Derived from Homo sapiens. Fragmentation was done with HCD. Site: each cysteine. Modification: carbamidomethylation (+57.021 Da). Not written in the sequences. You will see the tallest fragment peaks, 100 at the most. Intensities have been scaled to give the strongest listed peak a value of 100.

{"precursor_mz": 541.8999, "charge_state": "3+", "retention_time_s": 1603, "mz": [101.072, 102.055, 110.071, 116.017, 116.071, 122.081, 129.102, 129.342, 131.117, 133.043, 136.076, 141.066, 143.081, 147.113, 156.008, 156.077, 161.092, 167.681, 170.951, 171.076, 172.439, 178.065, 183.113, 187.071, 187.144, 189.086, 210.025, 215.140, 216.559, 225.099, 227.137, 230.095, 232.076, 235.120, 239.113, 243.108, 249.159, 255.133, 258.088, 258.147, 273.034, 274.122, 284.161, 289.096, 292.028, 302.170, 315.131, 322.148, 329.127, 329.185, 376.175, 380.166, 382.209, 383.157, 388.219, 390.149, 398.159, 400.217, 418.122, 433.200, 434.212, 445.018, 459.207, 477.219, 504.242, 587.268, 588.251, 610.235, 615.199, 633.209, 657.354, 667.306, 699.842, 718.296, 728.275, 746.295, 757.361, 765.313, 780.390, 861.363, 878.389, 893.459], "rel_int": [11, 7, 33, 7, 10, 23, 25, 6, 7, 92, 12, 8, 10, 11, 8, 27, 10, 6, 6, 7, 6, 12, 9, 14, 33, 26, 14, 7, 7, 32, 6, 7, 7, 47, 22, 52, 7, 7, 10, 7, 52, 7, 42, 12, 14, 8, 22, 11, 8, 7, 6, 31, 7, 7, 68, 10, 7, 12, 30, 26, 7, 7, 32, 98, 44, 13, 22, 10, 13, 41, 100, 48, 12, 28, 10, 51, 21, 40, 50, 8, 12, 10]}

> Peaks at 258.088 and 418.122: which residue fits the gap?
The gap equals 160.034 and corresponds to cysteine (C) with carbamidomethylation, which has a residue mass of 160.031.

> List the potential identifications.
CPCASGLLCQPHSH [99%]

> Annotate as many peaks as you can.
y1 +H = 156.077, y2 +S = 243.108, y3 +H = 380.166, y4 +P = 477.219, y4^2+ = 239.113, y6 +CQ = 765.313, y6^2+ = 383.157, y7 +L = 878.389, b2 +CP = 258.088, b3 +C = 418.122, b6 +ASG = 633.209, b7 +L = 746.295, y2-H2O = 225.099, y4-H2O = 459.207, y5-H2O = 587.268, y5-NH3 = 588.251, y7-NH3 = 861.363, b6-H2O = 615.199, b7-H2O = 728.275, a1 = 133.043, a2 = 230.095, a7 = 718.296, PHS internal = 322.148, PCA internal = 329.127, immonium Q = 101.072, immonium H = 110.071
Apparently also in the isolation window: STILYAGNDK/2 at m/z 541.28, with y1 = 147.113, b2 = 189.086, b3 = 302.170, y4 = 433.200, y5 = 504.242, y6 = 667.306, y7 = 780.390